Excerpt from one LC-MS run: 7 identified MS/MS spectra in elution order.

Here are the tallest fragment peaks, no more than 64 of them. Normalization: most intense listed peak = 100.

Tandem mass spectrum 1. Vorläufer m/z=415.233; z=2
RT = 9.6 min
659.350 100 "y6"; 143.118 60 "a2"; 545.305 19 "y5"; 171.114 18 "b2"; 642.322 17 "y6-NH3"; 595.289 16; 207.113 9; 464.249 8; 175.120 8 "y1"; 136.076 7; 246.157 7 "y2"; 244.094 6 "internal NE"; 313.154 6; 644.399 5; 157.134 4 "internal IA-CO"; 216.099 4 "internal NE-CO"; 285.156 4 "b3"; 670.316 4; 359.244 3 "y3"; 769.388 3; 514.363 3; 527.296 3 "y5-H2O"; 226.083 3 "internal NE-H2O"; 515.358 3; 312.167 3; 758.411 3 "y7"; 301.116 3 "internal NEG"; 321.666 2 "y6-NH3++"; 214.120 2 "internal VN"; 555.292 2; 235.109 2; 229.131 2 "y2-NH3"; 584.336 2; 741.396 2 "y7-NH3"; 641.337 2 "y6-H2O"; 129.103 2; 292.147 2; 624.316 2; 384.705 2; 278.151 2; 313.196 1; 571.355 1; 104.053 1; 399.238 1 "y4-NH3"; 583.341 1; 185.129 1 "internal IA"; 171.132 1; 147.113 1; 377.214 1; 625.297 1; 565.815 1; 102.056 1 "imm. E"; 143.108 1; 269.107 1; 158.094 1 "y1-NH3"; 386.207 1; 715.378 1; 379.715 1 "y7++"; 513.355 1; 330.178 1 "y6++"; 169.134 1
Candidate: AVNEGIAR
Posterior probability: 99%
Also possible: none found
Calculated monoisotopic mass: 828.4454 Da; Organism: Methanococcus maripaludis; Stretches of unproven order: E4-G5

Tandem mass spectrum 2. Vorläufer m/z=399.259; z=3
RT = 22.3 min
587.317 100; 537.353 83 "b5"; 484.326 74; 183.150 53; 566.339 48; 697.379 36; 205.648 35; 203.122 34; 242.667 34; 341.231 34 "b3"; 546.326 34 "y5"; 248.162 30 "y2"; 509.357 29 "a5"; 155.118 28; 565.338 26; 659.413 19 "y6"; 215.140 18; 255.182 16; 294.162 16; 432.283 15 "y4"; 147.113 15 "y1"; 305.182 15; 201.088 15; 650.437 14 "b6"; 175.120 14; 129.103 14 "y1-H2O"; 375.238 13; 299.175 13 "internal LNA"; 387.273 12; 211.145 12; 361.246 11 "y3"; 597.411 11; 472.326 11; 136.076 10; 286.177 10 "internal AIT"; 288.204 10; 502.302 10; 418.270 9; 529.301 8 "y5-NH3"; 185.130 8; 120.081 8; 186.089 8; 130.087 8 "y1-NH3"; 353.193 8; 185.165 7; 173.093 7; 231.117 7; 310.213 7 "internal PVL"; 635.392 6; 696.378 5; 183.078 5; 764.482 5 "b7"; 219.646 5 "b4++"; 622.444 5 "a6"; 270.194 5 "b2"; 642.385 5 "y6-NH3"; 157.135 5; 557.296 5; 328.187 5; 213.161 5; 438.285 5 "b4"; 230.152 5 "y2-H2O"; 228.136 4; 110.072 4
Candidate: LRAPVLNAITK
Posterior probability: 99%
Also possible: none found
Calculated monoisotopic mass: 1194.7448 Da; Organism: Nitratidesulfovibrio vulgaris; Stretches of unproven order: L1-R2
Probably co-isolated: VMFIGTK [z=2] - b2 231.117, y3 305.182, y4 418.270, y5 565.338, y6 696.378

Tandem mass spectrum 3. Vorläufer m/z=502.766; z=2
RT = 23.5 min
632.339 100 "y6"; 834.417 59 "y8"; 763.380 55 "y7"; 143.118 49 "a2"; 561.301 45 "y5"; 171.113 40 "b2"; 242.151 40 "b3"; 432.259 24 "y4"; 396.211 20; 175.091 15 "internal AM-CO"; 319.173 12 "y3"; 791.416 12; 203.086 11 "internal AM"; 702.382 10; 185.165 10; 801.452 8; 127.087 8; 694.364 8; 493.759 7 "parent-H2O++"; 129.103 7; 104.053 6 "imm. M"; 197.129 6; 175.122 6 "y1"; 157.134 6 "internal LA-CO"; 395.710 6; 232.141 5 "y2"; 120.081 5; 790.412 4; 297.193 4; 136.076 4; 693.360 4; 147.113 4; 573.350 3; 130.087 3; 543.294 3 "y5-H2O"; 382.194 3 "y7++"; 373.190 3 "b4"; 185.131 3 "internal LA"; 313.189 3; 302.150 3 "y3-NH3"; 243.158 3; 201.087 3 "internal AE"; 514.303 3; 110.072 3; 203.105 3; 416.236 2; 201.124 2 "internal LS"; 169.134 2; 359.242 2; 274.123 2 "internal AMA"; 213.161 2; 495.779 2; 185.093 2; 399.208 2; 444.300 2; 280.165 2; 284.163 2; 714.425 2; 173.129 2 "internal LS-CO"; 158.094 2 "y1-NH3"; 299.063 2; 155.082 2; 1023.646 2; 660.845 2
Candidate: GLAMAELSGR
Posterior probability: 99%
Also possible: none found
Calculated monoisotopic mass: 1003.5121 Da; Organism: Nitratidesulfovibrio vulgaris; Stretches of unproven order: G1-L2

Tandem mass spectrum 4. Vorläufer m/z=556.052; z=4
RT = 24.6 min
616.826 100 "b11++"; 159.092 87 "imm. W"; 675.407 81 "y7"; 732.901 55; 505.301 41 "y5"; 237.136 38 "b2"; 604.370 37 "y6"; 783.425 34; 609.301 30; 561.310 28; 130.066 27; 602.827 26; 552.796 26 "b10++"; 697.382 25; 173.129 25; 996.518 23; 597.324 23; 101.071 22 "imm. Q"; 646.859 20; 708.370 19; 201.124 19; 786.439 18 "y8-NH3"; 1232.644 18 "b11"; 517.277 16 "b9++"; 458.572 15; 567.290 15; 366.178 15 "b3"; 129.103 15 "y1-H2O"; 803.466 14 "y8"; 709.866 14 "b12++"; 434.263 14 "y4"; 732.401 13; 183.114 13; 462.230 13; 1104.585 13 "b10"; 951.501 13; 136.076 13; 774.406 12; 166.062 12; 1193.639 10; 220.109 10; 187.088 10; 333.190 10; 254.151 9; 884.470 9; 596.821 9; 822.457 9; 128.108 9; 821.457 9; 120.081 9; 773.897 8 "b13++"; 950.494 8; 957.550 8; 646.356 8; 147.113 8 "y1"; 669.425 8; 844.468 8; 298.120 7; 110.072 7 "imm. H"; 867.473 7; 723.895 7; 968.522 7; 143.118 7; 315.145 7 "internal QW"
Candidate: VHEVVRPTDAQWQAVASTVK
Posterior probability: 99%
Also possible: none found
Calculated monoisotopic mass: 2220.1651 Da; Organism: Nitratidesulfovibrio vulgaris; Stretches of unproven order: V1-H2, V4-D9, S17-V19
Probably co-isolated: VTATVGGKEIVFETGR [z=3] - b2 201.124, y3 333.190, y4 462.230, y5 609.301, y6 708.370, y7 821.457, y8 950.494

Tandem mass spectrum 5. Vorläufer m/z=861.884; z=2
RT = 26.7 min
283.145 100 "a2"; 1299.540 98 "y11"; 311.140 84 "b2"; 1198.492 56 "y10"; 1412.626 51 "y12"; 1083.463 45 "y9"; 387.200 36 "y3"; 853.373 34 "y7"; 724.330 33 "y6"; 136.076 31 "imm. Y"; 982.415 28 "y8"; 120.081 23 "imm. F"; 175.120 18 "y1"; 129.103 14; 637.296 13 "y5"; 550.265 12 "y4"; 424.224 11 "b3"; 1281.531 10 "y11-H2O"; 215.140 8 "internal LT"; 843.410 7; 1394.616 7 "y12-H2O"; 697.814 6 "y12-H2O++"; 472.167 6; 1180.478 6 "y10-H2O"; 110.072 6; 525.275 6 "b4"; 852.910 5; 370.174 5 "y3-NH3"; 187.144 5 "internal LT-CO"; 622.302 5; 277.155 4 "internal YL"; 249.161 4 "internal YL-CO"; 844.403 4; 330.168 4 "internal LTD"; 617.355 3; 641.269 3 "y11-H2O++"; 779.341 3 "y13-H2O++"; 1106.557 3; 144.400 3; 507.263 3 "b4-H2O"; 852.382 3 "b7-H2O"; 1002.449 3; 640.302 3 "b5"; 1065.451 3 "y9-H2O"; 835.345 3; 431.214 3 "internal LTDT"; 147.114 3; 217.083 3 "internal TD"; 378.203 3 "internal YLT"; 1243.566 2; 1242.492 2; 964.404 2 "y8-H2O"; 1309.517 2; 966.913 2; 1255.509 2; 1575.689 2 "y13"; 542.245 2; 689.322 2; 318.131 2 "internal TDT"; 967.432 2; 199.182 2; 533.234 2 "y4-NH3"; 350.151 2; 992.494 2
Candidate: FYLTDTEESSYPDR
Posterior probability: 99%
Also possible: none found
Calculated monoisotopic mass: 1721.7421 Da; Organism: Nitratidesulfovibrio vulgaris; Stretches of unproven order: P12-D13

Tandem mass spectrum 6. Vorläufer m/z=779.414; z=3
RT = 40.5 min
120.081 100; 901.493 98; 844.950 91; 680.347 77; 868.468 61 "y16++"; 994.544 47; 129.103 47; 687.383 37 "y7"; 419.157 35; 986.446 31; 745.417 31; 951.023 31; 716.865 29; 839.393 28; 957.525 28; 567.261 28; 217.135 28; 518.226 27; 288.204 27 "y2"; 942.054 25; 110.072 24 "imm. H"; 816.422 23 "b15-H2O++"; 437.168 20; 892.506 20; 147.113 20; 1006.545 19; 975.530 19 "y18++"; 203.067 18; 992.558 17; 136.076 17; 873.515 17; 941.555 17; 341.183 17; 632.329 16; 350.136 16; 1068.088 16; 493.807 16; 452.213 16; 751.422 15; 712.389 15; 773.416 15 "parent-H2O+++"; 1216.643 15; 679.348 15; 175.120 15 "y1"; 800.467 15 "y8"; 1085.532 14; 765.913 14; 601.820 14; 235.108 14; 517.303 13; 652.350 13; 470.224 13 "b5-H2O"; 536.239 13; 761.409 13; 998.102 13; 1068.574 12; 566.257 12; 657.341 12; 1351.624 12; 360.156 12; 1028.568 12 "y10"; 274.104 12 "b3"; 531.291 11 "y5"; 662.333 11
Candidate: ESGITLPQMHTLEVLGVAGDLR
Posterior probability: 90%
Also possible: none found
Calculated monoisotopic mass: 2335.2206 Da; Organism: Nitratidesulfovibrio vulgaris; Stretches of unproven order: E1-G3, T5-L6, P7-L12, E13-V14, G16-V17, A18-D20
Probably co-isolated: SDFSVIGTWKDDIKIDAEAVK [z=3] - y1 147.113, b2 203.067, b3 350.136, b4 437.168, y5 517.303, b5 536.239, y6 632.329, y7 745.417, y11 1216.643, b12 1351.624

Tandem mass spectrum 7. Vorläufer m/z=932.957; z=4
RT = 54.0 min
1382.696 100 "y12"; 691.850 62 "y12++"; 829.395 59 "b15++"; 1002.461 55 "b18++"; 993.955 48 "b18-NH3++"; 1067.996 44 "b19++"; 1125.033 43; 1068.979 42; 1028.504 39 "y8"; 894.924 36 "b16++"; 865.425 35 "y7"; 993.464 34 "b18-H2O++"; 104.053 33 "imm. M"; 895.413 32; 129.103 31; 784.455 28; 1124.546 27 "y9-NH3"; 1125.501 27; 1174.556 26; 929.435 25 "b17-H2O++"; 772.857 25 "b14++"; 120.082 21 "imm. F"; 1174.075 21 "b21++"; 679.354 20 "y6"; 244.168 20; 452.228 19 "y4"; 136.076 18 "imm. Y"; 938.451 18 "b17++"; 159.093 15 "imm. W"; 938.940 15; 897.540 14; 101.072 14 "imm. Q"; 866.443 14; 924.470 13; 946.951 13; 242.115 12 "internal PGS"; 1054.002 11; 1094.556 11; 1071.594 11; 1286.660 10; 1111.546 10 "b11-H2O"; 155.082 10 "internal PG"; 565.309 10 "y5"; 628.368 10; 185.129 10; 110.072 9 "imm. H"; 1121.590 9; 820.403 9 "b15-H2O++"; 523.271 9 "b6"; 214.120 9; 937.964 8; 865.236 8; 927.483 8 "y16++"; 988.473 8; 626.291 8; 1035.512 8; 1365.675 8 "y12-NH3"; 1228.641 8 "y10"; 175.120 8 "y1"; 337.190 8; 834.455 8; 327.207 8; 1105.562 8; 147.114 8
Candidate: GGATHVYDTINHMFLMSQMLVPGSIYWNLGYGR
Posterior probability: 90%
Also possible: none found
Calculated monoisotopic mass: 3727.7738 Da; Organism: Nitratidesulfovibrio vulgaris; Stretches of unproven order: G1-V6, Y7-F14, L20-V21, P22-G23, S24-I25, G30-G32

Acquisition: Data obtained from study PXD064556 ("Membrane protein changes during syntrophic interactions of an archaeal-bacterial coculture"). Organisms in this study: Nitratidesulfovibrio vulgaris str. Hildenborough and Methanococcus maripaludis S2. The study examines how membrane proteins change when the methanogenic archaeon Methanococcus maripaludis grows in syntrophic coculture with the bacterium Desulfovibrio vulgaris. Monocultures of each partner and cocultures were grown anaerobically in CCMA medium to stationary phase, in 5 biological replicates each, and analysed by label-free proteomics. Sample details: material: whole cells; medium: CCMA medium, anaerobic, 37 °C; time: stationary phase. The digestion used trypsin. Fragment spectra were generated by HCD and measured on Orbitrap Exploris 480.